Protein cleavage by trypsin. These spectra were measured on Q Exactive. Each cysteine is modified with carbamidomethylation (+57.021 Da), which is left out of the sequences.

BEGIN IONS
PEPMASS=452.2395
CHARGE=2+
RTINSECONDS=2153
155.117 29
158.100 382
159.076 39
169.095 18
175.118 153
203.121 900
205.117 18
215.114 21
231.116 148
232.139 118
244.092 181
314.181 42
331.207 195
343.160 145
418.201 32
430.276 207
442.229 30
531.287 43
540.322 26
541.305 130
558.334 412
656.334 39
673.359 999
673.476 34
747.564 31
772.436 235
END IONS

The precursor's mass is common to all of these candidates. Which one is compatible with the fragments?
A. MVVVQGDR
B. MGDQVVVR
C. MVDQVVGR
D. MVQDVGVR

C; MVDQVVGR.

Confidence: 0.99
Marked peaks: y1 175.118, a2 203.121, y2-NH3 215.114, b2 231.116, y2 232.139, internal DQ 244.092, y3-NH3 314.181, y3 331.207, internal VDQ 343.160, y4 430.276, internal VDQV 442.229, y5-NH3 541.305, y5 558.334, y6-NH3 656.334, y6 673.359, y7 772.436